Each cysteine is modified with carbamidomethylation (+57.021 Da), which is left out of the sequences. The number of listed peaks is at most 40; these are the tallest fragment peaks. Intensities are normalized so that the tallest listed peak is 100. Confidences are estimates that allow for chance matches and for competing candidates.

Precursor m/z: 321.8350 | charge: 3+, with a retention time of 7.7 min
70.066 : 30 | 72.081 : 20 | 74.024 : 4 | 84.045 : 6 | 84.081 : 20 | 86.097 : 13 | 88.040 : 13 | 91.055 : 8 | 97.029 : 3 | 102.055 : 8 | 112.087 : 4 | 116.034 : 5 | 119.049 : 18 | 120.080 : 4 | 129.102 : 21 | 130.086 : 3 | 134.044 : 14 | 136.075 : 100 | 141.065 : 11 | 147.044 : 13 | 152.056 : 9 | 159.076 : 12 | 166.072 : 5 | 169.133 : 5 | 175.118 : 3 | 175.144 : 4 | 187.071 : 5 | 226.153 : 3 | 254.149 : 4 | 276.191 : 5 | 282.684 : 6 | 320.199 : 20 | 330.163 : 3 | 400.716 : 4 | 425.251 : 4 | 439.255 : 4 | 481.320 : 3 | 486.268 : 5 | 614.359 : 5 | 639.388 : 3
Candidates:
1. YGEKRPVD (high)
Modified residues: none
Formula: C42H66N12O14
Calculated monoisotopic mass: 962.4821 Da
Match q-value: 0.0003
Neutral mass: 962.483 Da
Peak labels: 70.07 (immonium P); 72.08 (immonium V); 84.05 (immonium E-H2O); 84.08 (immonium K-NH3); 88.04 (immonium D); 102.06 (immonium E); 112.09 (immonium R-NH3); 116.03 (y1-H2O); 134.04 (y1); 136.08 (immonium Y); 159.08 (int GE-CO); 187.07 (int GE); 330.16 (y3); 400.72 (y7 2+); 481.32 (int KRPV); 486.27 (y4); 614.36 (y5)

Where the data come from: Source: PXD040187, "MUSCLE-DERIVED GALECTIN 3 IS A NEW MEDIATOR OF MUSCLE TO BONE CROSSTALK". The sample comes from Mus musculus. Cell proteins acetone-precipitated, dissolved in urea, trypsin-digested, reduced with DTT, alkylated with IAA, C18 cleanup; C18 Hypersil Gold 90 min gradient; Q Exactive DDA top7, CID with ion-trap fragment spectra; spectral counting. The proteins were cleaved with trypsin. Tandem mass spectra were obtained on Q Exactive.